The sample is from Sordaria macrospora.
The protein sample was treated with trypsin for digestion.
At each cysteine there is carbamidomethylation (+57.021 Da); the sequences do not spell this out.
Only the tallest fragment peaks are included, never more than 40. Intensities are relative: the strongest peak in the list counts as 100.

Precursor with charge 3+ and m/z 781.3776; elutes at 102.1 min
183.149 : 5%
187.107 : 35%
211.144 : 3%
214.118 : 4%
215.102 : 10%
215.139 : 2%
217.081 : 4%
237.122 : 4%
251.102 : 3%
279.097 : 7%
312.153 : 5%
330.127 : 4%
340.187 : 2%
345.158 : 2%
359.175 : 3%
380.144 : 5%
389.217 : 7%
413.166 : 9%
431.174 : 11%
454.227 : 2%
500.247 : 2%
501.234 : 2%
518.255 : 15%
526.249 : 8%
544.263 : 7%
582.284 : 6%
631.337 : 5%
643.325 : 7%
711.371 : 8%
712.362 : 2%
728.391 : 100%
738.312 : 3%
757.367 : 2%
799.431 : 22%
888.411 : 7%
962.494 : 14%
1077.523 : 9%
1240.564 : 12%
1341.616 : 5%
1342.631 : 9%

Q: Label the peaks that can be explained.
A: [(389.217, "y3"), (518.255, "y4"), (631.337, "y5"), (728.391, "y6"), (799.431, "y7"), (962.494, "y8"), (1077.523, "y9"), (1240.564, "y10"), (1341.616, "y11"), (215.102, "b2"), (330.127, "b3"), (431.174, "b4"), (544.263, "b5"), (643.325, "b6"), (757.367, "b7"), (888.411, "b8"), (500.247, "y4-18"), (501.234, "y4-17"), (711.371, "y6-17"), (413.166, "b4-18"), (526.249, "b5-18"), (187.107, "a2"), (183.149, "internal-PI-28"), (211.144, "internal-PI"), (214.118, "internal-VN"), (215.139, "internal-TL"), (217.081, "internal-DT"), (251.102, "internal-YD-28"), (279.097, "internal-YD"), (340.187, "internal-PIE"), (345.158, "internal-VNM"), (359.175, "internal-NML"), (380.144, "internal-TYD"), (454.227, "internal-PIEN"), (582.284, "internal-PIENQ")]

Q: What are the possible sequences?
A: DVDTLVNMLTYDYAPIENQK, firm, 99%

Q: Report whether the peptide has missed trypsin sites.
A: None.

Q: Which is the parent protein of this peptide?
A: Mannose-6-phosphate isomerase (SMACR_06928, A0A8S8ZS65), residues 265 to 284.

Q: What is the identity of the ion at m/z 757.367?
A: The peak at m/z 757.367 is b7: the first 7 residues (DVDTLVN), charge 1+.